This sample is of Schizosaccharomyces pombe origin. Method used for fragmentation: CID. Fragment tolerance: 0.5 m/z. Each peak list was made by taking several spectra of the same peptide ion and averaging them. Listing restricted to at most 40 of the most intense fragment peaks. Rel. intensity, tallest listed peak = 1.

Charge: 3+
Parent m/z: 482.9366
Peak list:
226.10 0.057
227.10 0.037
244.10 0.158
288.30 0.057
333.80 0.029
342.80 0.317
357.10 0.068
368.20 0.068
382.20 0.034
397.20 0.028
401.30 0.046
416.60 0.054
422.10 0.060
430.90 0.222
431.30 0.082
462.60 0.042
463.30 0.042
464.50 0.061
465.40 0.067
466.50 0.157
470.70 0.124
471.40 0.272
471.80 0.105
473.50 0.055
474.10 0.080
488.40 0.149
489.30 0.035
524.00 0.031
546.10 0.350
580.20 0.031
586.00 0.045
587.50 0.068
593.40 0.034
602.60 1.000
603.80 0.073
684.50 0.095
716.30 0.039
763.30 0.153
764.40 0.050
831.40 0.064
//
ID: DQIDKYPVSLLR
ID confidence: 99%
Alternatives: none
Modified residues: none
Chemical formula: C65H107N17O20
Monoisotopic mass: 1445.7878 Da
Matched intensity: 69%
Cleavages seen: 6 of 11
Source protein: Succinate dehydrogenase assembly factor 2, mitochondrial (emi5, Q10440)
Protein positions: 74-85
Species: Schizosaccharomyces pombe
Interpreted peaks: 288.30 -> y(2); 401.30 -> y(3); 587.50 -> y(5); 684.50 -> y(6); 342.80 -> y(6) 2+; 546.10 -> y(9) 2+; 602.60 -> y(10) 2+; 244.10 -> b(2); 357.10 -> b(3); 763.30 -> b(6); 382.20 -> b(6) 2+; 430.90 -> b(7) 2+; 524.00 -> b(9) 2+; 226.10 -> b(2)-H2O; 471.40 -> b(8)-H2O 2+ or y(4)-NH3; 488.40 -> y(4) or y(8) 2+; 764.40 -> b(6) isotope